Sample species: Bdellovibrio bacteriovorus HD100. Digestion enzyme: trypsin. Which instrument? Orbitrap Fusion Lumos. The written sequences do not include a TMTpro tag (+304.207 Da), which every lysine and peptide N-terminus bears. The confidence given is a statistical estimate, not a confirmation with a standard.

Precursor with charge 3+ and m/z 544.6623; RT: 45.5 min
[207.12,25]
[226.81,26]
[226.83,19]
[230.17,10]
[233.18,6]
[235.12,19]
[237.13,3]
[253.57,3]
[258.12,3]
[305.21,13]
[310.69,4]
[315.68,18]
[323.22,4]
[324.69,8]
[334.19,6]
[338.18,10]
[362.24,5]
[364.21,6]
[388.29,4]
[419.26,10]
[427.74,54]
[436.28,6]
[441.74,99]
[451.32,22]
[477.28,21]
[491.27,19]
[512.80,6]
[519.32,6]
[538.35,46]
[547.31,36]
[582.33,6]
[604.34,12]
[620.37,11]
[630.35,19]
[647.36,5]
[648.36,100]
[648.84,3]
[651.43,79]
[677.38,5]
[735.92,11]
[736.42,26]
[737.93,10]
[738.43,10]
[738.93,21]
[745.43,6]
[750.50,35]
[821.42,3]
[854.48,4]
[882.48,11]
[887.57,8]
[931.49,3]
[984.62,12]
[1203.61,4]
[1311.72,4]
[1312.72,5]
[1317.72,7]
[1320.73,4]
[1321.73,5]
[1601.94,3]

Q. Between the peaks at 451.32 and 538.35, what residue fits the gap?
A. Peak-to-peak difference 87.03; matches serine (S), residue mass 87.03.

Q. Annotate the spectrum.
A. 451.32 = y1 +K, 538.35 = y2 +S, 651.43 = y3 +L, 750.50 = y4 +V, 887.57 = y5 +H, 984.62 = y6 +P, 362.24 = b1 +G, 419.26 = b2 +G, 547.31 = b3 +Q, 648.36 = b4 +T, 882.48 = b6 +PH, 441.74 = b6++, 491.27 = b7++ +V, 630.35 = b4-H2O, 582.33 = b9-H2O++, 519.32 = a3, 620.37 = a4, 854.48 = a6, 207.12 = PH-CO internal, 235.12 = PH internal, 237.13 = HV internal, 334.19 = PHV internal, 305.21 = whole tag

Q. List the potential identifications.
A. GGQTPHVLSK
Confidence in the match: high

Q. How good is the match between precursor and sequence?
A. The deviation from the calculated m/z of 544.6623 is -0.1 ppm.

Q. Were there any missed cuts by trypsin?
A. It has none.

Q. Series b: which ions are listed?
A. b1, b2, b3, b4, b6 and b7.

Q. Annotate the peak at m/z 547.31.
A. m/z 547.31, ion b3, the first 3 residues (GGQ), charge 1+.